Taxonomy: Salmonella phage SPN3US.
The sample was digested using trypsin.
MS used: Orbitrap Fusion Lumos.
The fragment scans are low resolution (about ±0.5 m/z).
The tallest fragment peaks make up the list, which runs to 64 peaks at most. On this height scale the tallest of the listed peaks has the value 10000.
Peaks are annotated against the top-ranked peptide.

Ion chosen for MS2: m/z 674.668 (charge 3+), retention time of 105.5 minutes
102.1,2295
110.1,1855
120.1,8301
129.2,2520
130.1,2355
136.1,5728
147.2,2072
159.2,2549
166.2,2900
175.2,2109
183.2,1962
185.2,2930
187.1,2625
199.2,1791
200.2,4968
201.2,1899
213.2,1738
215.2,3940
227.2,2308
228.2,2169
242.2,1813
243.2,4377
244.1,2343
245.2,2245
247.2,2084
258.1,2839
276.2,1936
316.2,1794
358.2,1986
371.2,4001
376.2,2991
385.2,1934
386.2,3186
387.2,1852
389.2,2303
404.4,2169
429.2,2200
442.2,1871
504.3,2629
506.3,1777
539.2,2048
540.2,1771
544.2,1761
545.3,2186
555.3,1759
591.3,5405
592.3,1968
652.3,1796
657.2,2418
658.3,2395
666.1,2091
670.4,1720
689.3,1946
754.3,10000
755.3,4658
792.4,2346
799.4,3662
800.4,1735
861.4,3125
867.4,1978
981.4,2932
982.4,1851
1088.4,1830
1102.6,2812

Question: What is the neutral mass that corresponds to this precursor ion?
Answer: Neutral mass: 2020.982 Da; formula: (m/z − 1.00728) × 3.

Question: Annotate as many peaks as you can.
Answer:
136.1	immonium Y
147.2	y1
215.2	a2
243.2	b2
258.1	y2-H2O
276.2	y2
371.2	b3
389.2	y3
504.3	y4
555.3	b5
591.3	y5
592.3	y5 iso1
652.3	b6-H2O
670.4	b6
754.3	y6
755.3	y6 iso1
799.4	b7
800.4	b7 iso1
867.4	y7
981.4	y8
982.4	y8 iso1

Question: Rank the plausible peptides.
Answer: IEQLADEIENIYSDLEK
ID confidence: near certain
Alternative assignments: -

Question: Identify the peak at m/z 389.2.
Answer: Peak at m/z 389.2, assigned y3: the last 3 residues (LEK), charge 1+.

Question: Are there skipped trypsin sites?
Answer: None.

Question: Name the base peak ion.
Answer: Peak at m/z 754.3, assigned y6: the last 6 residues (YSDLEK), charge 1+.